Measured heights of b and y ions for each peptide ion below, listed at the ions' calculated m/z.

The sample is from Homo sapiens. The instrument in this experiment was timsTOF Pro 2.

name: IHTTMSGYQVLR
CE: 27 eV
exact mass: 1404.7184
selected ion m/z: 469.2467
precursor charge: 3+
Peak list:
- [288.20,54] = y2
- [336.16,95] = b6++
- [352.20,73] = b3
- [387.27,66] = y3
- [453.25,45] = b4
- [515.33,100] = y4
- [584.29,47] = b5
- [671.32,63] = b6
- [678.39,47] = y5
- [728.34,69] = b7
- [735.41,88] = y6
- [822.45,81] = y7
- [891.40,31] = b8
- [953.49,34] = y8
- [1019.46,73] = b9

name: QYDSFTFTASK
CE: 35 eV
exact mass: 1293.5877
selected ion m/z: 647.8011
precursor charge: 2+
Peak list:
- [234.14,18] = y2
- [292.13,60] = b2
- [305.18,31] = y3
- [406.23,74] = y4
- [494.19,30] = b4
- [553.30,100] = y5
- [654.35,74] = y6
- [742.30,17] = b6
- [801.41,99] = y7
- [888.45,35] = y8
- [889.37,20] = b7
- [990.42,16] = b8
- [1003.47,66] = y9
- [1148.49,25] = b10
- [1166.54,26] = y10

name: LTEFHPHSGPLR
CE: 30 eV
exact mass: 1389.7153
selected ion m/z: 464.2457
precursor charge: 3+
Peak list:
- [442.28,66] = y4
- [450.74,62] = y8++
- [491.25,56] = b4
- [524.28,58] = y9++
- [529.31,7] = y5
- [588.80,100] = y10++
- [639.32,90] = y11++
- [666.37,50] = y6
- [763.42,47] = y7
- [900.48,50] = y8